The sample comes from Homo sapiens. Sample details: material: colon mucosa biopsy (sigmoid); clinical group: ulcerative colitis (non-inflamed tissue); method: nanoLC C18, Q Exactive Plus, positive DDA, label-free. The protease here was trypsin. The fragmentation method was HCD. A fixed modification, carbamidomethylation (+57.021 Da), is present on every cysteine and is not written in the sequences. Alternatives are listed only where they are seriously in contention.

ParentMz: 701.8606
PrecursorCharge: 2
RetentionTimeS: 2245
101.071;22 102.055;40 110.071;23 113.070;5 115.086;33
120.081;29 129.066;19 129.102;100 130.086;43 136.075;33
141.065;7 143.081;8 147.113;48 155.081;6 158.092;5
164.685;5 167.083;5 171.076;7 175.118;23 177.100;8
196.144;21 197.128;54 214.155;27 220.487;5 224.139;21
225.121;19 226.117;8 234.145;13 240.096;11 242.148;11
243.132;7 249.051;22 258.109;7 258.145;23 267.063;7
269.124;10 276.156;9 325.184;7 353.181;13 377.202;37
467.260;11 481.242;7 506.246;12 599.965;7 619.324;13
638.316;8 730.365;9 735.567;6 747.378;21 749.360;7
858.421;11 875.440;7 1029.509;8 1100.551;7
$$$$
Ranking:
1. QLER(cit)QQLETEK (50%)
2. QLERQ(deam)QLETEK (20%)
3. Q(deam)LERQQLETEK (15%)
4. QLERQQ(deam)LETEK (10%)
Same sequence; the site is what is uncertain.
Organism: Homo sapiens
Fragment assignments for the first candidate:
y(1)-H2O 129.102
y(1) 147.113
y(1)-NH3 130.086
E immonium 102.055
y(3) 377.202
a(2) 214.155
y(2)-H2O 258.145
a(1) 101.071
b(2)-H2O 224.139
y(6) 747.378
b(2)-NH3 225.121
y(5) 619.324
b(3)-H2O 353.181
y(4) 506.246
b(2) 242.148
y(7)-NH3 858.421
y(2) 276.156
y(6)-NH3 730.365
b(5)-H2O 638.316
y(7) 875.440